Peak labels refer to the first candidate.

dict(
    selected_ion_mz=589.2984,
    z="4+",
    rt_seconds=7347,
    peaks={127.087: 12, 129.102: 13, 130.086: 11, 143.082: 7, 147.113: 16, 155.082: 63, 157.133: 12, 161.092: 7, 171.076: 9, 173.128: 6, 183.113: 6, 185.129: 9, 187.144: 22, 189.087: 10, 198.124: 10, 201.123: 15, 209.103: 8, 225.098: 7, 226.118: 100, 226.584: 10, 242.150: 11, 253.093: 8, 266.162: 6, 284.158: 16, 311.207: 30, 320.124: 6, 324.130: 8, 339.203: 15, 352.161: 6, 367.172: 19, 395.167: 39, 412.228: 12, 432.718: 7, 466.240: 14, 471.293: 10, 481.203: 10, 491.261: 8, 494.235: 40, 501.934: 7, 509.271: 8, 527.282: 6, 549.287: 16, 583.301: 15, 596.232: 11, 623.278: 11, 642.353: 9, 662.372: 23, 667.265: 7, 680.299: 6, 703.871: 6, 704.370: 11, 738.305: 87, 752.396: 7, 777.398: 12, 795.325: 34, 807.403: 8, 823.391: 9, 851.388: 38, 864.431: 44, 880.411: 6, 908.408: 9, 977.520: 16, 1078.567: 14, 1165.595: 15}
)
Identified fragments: 127.09 internal PG-CO | 129.10 y1-H2O | 130.09 y1-NH3 | 143.08 b2 | 147.11 y1 | 155.08 internal PG | 157.13 internal AL-CO | 161.09 internal ST-CO | 171.08 internal ST-H2O | 173.13 internal LS-CO | 183.11 internal LS-H2O | 185.13 internal AL | 189.09 internal ST | 201.12 internal LS | 209.10 internal HA | 225.10 internal DH-CO | 226.12 internal PGA | 242.15 internal GAL | 253.09 internal DH | 324.13 internal ADH | 339.20 internal LPGA | 352.16 internal DHV | 367.17 a4 | 395.17 b4 | 412.23 y3 | 432.72 y7^2 | 466.24 a5 | 481.20 internal DHVE | 494.24 b5 | 501.93 y14^3 | 527.28 internal PGALST | 549.29 y4 | 583.30 y10^2 | 623.28 b6 | 662.37 y5 | 703.87 y13^2 | 704.37 y13^2 isotope | 738.31 b7 | 752.40 y14^2 | 777.40 y6 | 823.39 a8 | 851.39 b8 | 864.43 y7 | 977.52 y8 | 1078.57 y9 | 1165.60 y10
Putative IDs:
* AADHVEDLPGALSTLSDLHAH(+57.02)K: 0.55
* AADHVEDLPGALSTLSDLH(+57.02)AHK: 0.15
The fragments leave the site open.

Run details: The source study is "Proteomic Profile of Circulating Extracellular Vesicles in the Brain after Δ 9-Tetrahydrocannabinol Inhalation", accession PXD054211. Sample organism: Rattus norvegicus. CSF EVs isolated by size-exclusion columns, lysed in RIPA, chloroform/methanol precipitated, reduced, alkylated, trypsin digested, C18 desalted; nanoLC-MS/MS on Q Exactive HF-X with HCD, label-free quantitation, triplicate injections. Conditions of this sample: strain: Wistar; material: cerebrospinal fluid extracellular vesicles; extract: size-exclusion EV isolation, RIPA lysis, tryptic digest. Protein digestion was performed with trypsin. Data were collected on Q Exactive HF-X.